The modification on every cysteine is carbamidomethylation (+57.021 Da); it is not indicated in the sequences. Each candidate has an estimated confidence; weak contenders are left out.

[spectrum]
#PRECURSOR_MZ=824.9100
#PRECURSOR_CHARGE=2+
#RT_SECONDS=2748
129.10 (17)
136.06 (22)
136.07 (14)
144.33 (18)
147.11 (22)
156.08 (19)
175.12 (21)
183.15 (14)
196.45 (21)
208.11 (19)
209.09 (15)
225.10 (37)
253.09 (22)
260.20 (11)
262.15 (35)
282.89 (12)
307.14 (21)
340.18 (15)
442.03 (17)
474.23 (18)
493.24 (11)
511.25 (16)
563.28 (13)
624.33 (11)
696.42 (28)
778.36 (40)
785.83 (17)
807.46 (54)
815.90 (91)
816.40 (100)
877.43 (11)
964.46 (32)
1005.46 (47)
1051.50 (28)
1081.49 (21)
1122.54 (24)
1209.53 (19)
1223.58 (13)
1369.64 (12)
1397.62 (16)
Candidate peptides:
- QPLSTASSVSSQVDSR: 99%
Elemental formula: C66H113N21O28
Calculated monoisotopic mass: 1647.8064 Da
Mass error: -0.6 ppm
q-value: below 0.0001
Protein match: Cytoplasmic linker associated protein 2 (CLASP2, A0A671TTR8)
Precursor neutral mass: 1647.805 Da
Ions assigned: 175.12 = y_1, 262.15 = y_2, 778.36 = y_7, 877.43 = y_8, 964.46 = y_9, 1051.50 = y_10, 1122.54 = y_11, 1223.58 = y_12, 208.11 = b_2-H2O, 209.09 = b_2-NH3, 1369.64 = b_14-H2O, 815.90 = precursor-H2O(2+), 816.40 = precursor-H2O(2+) 13C

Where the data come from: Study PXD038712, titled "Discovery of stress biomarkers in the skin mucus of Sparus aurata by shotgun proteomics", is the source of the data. Sample source (organism): Sparus aurata. Sample conditions: material: skin mucus; treatment: hypoxia. Enzyme used for proteolysis: trypsin. The mass spectrometer was Q Exactive.